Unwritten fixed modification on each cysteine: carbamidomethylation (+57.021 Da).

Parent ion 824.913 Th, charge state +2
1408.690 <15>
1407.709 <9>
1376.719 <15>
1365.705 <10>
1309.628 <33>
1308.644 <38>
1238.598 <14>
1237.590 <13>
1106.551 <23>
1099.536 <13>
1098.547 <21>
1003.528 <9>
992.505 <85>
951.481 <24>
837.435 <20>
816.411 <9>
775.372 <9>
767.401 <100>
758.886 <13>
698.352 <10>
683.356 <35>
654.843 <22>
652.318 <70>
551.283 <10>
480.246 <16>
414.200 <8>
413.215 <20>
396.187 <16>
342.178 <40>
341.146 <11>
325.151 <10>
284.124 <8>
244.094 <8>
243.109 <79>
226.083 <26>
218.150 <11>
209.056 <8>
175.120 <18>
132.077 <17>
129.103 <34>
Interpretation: DPAGPLFNGKPHQDR 0.99
PTMs: none; Chemical formula: C72H109N23O22; Theoretical neutral mass: 1647.8118 Da; Intensity explained: 39%; Bond coverage: 8 of 14; Measured neutral mass: 1647.811 Da; Residues the ladder does not order: P2-A3, P5-L6, G9-K10, P11-D14
Identified fragments:
175.120  y1
652.318  y5
837.435  y7
951.481  y8
1098.547  y9
654.843  y11++
1365.705  y12
683.356  y12++
767.401  y14++
284.124  b3
341.146  b4
551.283  b6
698.352  b7
758.886  y14-NH3++

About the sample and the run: The analysed material came from Homo sapiens. For these spectra the fragmentation method was HCD.